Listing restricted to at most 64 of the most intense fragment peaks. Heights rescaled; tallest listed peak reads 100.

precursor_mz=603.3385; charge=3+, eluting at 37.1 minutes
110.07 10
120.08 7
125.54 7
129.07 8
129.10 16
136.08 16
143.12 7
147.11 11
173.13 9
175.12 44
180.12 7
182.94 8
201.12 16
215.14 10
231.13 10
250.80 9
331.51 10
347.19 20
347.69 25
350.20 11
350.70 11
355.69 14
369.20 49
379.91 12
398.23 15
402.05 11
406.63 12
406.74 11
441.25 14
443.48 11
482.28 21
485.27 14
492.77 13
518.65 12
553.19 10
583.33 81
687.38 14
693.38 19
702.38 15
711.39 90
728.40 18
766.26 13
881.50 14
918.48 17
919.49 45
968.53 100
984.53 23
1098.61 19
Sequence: KHIANYISGIQTIGHR
Confidence in the match: 0.99
Close rivals: n/a
PTMs: none | Molecular formula: C80H130N26O22 | Monoisotopic mass: 1806.9853 Da | Intensity explained: 59% | Backbone bonds with an ion: 8 of 15 | From protein: Splicing factor 3B subunit 3 (SF3B3, Q15393) | Precursor neutral mass: 1806.994 Da
Matched peaks: y1 (175.12) | y3 (369.20) | y4 (482.28) | y5 (583.33) | y6 (711.39) | y8 (881.50) | y8++ (441.25) | y9 (968.53) | b9 (984.53) | b9++ (492.77) | y6-H2O (693.38) | y6-H2O++ (347.19) | b6-NH3++ (355.69) | internal-IS-CO (173.13) | internal-IS (201.12) | internal-TI (215.14) | immonium H (110.07) | immonium Y (136.08)

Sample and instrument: This sample is of Homo sapiens origin. Fragmentation: HCD.